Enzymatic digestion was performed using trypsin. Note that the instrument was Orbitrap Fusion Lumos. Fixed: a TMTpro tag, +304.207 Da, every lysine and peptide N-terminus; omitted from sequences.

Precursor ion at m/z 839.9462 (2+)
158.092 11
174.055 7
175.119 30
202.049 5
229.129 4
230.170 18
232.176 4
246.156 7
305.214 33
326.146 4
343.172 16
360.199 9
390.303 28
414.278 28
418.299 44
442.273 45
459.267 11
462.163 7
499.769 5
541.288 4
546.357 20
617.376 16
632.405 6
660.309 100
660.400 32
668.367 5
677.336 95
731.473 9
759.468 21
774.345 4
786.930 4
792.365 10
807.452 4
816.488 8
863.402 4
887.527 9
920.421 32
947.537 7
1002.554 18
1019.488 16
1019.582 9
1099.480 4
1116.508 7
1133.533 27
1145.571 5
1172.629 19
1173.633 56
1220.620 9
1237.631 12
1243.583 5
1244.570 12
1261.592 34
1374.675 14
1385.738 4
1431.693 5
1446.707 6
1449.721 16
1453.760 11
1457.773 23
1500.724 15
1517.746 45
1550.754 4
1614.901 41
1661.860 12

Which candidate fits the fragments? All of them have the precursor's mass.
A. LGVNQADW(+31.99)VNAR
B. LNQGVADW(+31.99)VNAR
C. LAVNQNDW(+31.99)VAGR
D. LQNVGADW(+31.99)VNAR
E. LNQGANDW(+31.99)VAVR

The peptide is LQNVGADW(+31.99)VNAR (D). For the b and y ions, the match counts are 13 for A, 15 for B, 3 for C, 19 for D and 5 for E.

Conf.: fairly high, 90%
Peaks accounted for:
m/z 158.092: y1-NH3
m/z 175.119: y1
m/z 229.129: y2-NH3
m/z 246.156: y2
m/z 305.214: intact tag
m/z 343.172: y3-NH3
m/z 360.199: y3
m/z 390.303: a1
m/z 418.299: b1
m/z 459.267: y4
m/z 462.163: internal-GADW(+31.99)
m/z 546.357: b2
m/z 632.405: a3
m/z 660.309: y5-NH3
m/z 660.400: b3
m/z 677.336: y5
m/z 731.473: a4
m/z 759.468: b4
m/z 774.345: y6-H2O
m/z 792.365: y6
m/z 816.488: b5
m/z 863.402: y7
m/z 887.527: b6
m/z 920.421: y8
m/z 1002.554: b7
m/z 1019.488: y9
m/z 1116.508: y10-NH3
m/z 1133.533: y10
m/z 1220.620: b8
m/z 1243.583: y11-H2O
m/z 1244.570: y11-NH3
m/z 1261.592: y11